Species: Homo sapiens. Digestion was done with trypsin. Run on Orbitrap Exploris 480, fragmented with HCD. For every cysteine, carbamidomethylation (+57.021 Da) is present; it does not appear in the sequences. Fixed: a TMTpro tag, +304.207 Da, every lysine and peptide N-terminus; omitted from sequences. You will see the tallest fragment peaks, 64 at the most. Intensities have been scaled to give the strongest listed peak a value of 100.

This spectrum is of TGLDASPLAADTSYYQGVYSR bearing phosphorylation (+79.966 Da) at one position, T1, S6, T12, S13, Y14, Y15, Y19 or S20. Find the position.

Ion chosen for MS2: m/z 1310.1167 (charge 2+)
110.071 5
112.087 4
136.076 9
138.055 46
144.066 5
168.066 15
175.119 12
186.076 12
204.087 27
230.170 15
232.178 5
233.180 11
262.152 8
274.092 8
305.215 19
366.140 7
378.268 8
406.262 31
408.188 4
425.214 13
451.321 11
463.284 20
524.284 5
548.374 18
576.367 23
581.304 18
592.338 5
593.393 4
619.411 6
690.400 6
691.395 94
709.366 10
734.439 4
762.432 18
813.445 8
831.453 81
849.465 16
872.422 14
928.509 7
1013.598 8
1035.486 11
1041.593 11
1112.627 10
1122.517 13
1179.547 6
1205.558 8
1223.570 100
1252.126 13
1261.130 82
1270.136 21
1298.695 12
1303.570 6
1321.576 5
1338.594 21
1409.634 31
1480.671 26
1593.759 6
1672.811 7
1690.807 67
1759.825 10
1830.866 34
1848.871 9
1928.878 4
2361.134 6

Supporting ion data: b1 at 406.262, b3 at 576.367 and b4 at 691.395. Fit: S6, not T1. Ion(s) y10 at 1223.570, y12 at 1409.634 and y15 at 1690.807: match for S6, no match for T12. The modification must be on S6, not on S13, to fit y10 at 1223.570, y12 at 1409.634 and y15 at 1690.807. With the modification at S6, the peptide reads TGLDAS(+79.97)PLAADTSYYQGVYSR.

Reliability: confident, 99%
Peaks accounted for:
- 1223.570: y10
- 691.395: b4
- 1261.130: precursor-H3PO4++
- 831.453: b6-H3PO4
- 1690.807: y15
- 1830.866: y17-H3PO4
- 406.262: b1
- 1409.634: y12
- 1480.671: y13
- 576.367: b3
- 1338.594: y11
- 463.284: b2
- 305.215: tag ion
- 548.374: a3
- 581.304: y5
- 762.432: b5
- 872.422: y7
- 425.214: y3
- 1122.517: y9
- 175.119: y1
- 1298.695: b11-H3PO4
- 1041.593: b8-H3PO4
- 1035.486: y8
- 1112.627: b9-H3PO4
- 709.366: y6
- 1759.825: y16-H3PO4
- 136.076: Imm-Y
- 1205.558: y10-H2O
- 262.152: y2
- 378.268: a1
- 1672.811: y15-H2O
- 928.509: b7-H3PO4
- 1593.759: y14
- 1321.576: y11-NH3
- 524.284: y4
- 734.439: a5
- 112.087: Imm-R-NH3
- 408.188: y3-NH3